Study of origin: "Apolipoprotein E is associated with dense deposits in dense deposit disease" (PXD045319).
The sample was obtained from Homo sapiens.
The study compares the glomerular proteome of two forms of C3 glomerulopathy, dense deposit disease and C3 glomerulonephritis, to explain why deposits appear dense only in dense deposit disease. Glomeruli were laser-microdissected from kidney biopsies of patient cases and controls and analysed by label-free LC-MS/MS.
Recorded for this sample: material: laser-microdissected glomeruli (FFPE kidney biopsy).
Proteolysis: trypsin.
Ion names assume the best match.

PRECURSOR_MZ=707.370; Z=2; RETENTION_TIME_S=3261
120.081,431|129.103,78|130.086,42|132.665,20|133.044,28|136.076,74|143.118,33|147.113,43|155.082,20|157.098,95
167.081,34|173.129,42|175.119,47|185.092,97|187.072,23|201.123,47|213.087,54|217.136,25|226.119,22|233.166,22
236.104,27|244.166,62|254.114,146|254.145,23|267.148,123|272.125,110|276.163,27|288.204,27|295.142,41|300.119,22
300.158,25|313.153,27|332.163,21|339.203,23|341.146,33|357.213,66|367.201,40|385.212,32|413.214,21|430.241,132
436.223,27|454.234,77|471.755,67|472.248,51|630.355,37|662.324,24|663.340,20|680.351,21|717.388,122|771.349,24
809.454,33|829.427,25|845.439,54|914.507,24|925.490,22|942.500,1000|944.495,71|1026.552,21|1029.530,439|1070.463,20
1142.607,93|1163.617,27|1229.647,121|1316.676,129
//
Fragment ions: 157.098 a2, 167.081 b2-H2O, 173.129 int(SL-CO), 175.119 y1, 185.092 b2, 201.123 int(SL), 226.119 int(PQ), 254.114 b3-H2O, 272.125 b3, 295.142 int(SPQ-H2O), 313.153 int(SPQ), 357.213 a4, 367.201 b4-H2O, 385.212 b4, 413.214 y4-NH3, 430.241 y4, 454.234 b5-H2O, 471.755 y9^2, 630.355 y6, 717.388 y7, 845.439 y8, 942.500 y9, 1029.530 y10, 1142.607 y11, 1229.647 y12, 1316.676 y13
Best candidate: PSSLSPQSSLPASR (99%)
Calculated mass: 1412.7260 Da | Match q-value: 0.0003 | Protein: PDZ and LIM domain protein 2 (PDLIM2, Q96JY6) | Residues: 262-275 | Protein's organism: Homo sapiens | Measured neutral mass: 1412.725 Da | Termini: one end was not made by the enzyme